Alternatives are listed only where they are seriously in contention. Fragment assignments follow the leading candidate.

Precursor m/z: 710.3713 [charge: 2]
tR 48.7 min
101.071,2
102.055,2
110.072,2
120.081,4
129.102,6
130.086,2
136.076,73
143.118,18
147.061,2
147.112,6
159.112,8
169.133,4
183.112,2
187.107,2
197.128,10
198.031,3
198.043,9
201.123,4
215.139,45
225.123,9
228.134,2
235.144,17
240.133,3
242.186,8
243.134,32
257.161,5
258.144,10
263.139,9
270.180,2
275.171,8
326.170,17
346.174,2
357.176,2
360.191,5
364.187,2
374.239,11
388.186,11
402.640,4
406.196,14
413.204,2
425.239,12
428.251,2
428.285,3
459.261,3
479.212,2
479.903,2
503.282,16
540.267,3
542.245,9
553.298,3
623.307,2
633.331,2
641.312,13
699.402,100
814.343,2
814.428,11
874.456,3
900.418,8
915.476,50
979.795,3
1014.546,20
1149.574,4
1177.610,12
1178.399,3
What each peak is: 147.112 y1, 275.171 y2, 374.239 y3, 503.282 y4, 699.402 y6, 814.428 y7, 915.476 y8, 1014.546 y9, 1177.610 y10, 243.134 b2, 406.196 b3, 129.102 y1-H2O, 130.086 y1-NH3, 257.161 y2-H2O, 258.144 y2-NH3, 225.123 b2-H2O, 388.186 b3-H2O, 102.055 a1, 215.139 a2, 169.133 PV-CO internal, 183.112 VT-H2O internal, 197.128 PV internal, 201.123 VT internal, 228.134 VQ internal, 235.144 YV-CO internal, 263.139 YV internal, 326.170 PVE internal, 346.174 YVT-H2O internal, 357.176 EVQ internal, 364.187 YVT internal, 413.204 VTDP internal, 425.239 PVEV internal, 479.212 YVTD internal, 553.298 PVEVQ internal, 101.071 imm Q, 136.076 imm Y
What it could be:
  ELYVTDPVEVQK (prob. 0.99)
Modifications: none; Theoretical neutral mass: 1418.7293 Da; Error: -0.9 ppm; Share of listed intensity explained: 81%; Bond coverage: 9 of 11; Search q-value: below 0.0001; Protein: Putative adenylsulfate kinase (G4VMD4); Protein positions: 217-228; Neutral mass: 1418.728 Da; Stretches of unproven order: E1-L2, P7-V8

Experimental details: Organism(s): Schistosoma mansoni. Digestion was done with trypsin. MS instrument: Q Exactive HF.